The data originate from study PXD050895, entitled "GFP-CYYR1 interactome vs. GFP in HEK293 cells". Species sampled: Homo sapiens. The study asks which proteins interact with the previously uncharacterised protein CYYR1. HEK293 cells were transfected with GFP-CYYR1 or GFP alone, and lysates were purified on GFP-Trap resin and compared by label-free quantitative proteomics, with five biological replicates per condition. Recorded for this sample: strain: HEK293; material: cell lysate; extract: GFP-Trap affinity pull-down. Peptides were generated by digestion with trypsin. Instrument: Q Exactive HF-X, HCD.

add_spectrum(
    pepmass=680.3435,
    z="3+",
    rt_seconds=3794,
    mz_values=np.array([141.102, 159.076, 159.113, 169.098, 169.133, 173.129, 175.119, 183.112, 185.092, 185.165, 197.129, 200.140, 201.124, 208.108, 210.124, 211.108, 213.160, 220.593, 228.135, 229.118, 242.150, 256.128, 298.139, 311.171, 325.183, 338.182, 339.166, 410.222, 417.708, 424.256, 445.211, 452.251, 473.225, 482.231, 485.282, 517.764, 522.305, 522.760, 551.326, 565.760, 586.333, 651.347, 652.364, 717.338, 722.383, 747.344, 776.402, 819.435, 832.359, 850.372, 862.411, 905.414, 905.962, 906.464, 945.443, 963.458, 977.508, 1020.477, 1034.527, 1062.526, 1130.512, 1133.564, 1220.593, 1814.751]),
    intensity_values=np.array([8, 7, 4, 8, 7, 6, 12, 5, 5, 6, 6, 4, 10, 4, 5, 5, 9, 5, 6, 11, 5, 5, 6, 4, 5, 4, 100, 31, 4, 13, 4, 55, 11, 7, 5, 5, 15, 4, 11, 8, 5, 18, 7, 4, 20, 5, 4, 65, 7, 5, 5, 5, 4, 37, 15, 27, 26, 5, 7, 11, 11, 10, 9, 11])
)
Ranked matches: {"IDSQRDFTVASPAEFVTR": 0.99}
Mods: none
Chemical formula: C89H139N25O30
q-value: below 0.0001
From protein: Acetyl-CoA carboxylase 1 (ACACA, Q13085)
Organism: Homo sapiens
Neutral mass: 2038.009 Da
Peak annotations: 819.435 y7 | 906.464 y8 | 410.222 y7 2+ | 963.458 b8 | 977.508 y9 | 722.383 y6 | 651.347 y5 | 945.443 b8-H2O | 522.305 y4 | 175.119 y1 | 1062.526 b9 | 229.118 b2 | 473.225 b8-H2O 2+ | 1133.564 b10 | 201.124 a2 | 1220.593 b11 | 169.098 int PA | 141.102 int PA-CO | 482.231 b8 2+ | 1034.527 a9 | 159.076 int AS | 298.139 b3-H2O | 862.411 b7 | 211.108 b2-H2O | 256.128 int ASP | 185.092 int SP | 522.760 b9-H2O 2+ | 905.962 y16 2+ | 445.211 int PAEF